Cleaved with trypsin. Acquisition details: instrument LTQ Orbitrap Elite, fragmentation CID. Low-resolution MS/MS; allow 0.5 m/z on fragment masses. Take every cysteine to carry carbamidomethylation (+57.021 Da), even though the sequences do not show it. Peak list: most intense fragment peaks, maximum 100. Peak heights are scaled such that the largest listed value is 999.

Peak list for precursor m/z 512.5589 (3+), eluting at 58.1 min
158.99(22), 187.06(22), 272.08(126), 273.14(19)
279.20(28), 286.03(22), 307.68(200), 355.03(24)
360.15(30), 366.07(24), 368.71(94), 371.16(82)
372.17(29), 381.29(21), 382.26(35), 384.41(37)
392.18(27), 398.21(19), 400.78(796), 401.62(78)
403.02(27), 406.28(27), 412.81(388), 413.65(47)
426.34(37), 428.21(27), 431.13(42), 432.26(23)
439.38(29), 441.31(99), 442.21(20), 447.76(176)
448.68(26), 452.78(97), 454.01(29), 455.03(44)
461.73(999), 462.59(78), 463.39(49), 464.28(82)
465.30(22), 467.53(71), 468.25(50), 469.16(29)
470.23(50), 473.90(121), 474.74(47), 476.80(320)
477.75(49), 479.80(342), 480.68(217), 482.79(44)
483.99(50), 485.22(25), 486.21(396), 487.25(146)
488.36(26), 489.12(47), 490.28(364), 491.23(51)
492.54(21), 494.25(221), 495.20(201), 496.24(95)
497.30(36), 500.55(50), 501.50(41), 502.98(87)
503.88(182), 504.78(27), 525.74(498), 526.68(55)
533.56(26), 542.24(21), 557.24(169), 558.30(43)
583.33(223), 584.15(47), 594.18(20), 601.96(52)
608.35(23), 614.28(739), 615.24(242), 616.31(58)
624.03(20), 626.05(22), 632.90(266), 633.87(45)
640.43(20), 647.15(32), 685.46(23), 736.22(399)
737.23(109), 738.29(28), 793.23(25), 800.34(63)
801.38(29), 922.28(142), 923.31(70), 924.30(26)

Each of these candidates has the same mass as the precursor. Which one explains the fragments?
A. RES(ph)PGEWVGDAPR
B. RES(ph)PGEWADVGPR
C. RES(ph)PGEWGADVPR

C - RES(ph)PGEWGADVPR.

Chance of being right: 99%
Matched peaks: 272.08 = y2, 371.16 = y3, 486.21 = y4, 557.24 = y5, 614.28 = y6, 307.68 = y6^2, 800.34 = y7, 400.78 = y7^2, 542.24 = y10^2, 286.03 = b2, 736.22 = b6, 368.71 = b6^2, 922.28 = b7, 461.73 = b7^2, 490.28 = b8^2, 525.74 = b9^2, 583.33 = b10^2, 632.90 = b11^2, 468.25 = y4-H2O, 412.81 = b7-H3PO4^2, 452.78 = b7-H2O^2, 441.31 = b8-H3PO4^2, 476.80 = b9-H3PO4^2, 479.80 = p-H3PO4^3, 158.99 = immonium W, 372.17 = y3 isotope, 487.25 = y4 isotope, 558.30 = y5 isotope, 615.24 = y6 isotope, 737.23 = b6 isotope, 801.38 = y7 isotope, 923.31 = b7 isotope